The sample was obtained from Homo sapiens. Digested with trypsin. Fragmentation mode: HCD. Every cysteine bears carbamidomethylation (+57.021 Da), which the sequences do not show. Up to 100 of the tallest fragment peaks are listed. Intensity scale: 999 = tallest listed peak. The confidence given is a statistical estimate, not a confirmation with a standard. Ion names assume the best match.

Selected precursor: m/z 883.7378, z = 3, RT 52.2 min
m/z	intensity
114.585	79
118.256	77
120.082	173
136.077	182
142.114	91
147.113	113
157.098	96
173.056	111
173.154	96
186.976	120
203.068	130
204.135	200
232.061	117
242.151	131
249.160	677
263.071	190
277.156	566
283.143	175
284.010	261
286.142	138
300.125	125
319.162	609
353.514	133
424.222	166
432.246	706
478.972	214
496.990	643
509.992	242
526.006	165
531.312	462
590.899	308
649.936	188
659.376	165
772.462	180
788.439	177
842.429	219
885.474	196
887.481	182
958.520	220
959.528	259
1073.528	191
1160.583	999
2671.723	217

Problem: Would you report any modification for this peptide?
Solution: Yes. Reportable: oxidation on M11.

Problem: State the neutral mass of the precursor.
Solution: 2648.192 Da. Working: subtract the proton mass 1.00728 from the m/z, then multiply by 3.

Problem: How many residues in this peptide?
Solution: Residues: 23.

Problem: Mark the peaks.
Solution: {"147.113": "y1", "204.135": "y2", "319.162": "y3", "432.246": "y4", "531.312": "y5", "659.376": "y6", "772.462": "y7", "887.481": "y8", "958.520": "y9", "1160.583": "y11", "277.156": "b2", "424.222": "b3", "249.160": "a2", "173.056": "int DG", "203.068": "int SD", "242.151": "int LQ", "263.071": "int DM(+15.99)", "286.142": "int LDG", "120.082": "immonium F", "136.077": "immonium Y", "959.528": "y9 isotope"}

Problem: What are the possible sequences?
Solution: {"IYFADQDQFDM(+15.99)VSDADLQVLDGK": "very strong, 99%"}

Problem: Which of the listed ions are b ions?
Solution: b2 and b3.

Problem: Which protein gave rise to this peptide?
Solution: Homologous-pairing protein 2 homolog (PSMC3IP, Q9P2W1), residues 70 to 92.

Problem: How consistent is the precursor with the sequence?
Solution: From the calculated m/z, 883.7390, an error of -1.4 ppm follows.

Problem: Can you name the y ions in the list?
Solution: y1, y2, y3, y4, y5, y6, y7, y8, y9 and y11.